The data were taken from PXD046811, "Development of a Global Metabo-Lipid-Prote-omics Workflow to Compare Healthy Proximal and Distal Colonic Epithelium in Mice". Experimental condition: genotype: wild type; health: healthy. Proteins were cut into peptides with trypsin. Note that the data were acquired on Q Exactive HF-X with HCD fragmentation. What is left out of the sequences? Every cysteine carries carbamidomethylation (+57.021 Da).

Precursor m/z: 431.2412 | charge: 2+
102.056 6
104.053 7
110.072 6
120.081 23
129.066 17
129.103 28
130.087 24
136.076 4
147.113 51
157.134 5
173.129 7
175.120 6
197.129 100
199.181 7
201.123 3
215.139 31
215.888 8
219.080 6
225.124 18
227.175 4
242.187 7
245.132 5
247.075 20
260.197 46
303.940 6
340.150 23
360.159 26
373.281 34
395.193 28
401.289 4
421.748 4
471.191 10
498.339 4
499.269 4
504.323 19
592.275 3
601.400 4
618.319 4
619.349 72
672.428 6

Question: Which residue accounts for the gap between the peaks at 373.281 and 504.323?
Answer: With a residue mass of 131.040, methionine (M) matches the gap of 131.042.

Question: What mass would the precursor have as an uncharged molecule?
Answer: Applying (m/z − 1.00728) × 2 yields 860.468 Da.

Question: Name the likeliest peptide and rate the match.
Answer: EIDMLLK
Match confidence: almost certain

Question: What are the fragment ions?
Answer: 102.056 a1, 104.053 M immonium, 129.103 y1-H2O, 130.087 y1-NH3, 147.113 y1, 199.181 int LL-CO, 215.139 a2, 219.080 int DM-CO, 225.124 b2-H2O, 227.175 int LL, 242.187 y2-H2O, 245.132 int ML, 247.075 int DM, 260.197 y2, 340.150 b3-H2O, 360.159 int IDM, 373.281 y3, 471.191 b4-H2O, 504.323 y4, 619.349 y5

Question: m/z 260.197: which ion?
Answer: The ion y2 accounts for m/z 260.197: the last 2 residues (LK), charge 1+.

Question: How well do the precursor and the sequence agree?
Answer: The mass error is +0.1 ppm, as the calculated m/z is 431.2411.

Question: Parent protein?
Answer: Programmed cell death protein 4 (Pdcd4, Q61823), residues 330 to 336.

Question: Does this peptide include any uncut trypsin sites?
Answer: No site was missed.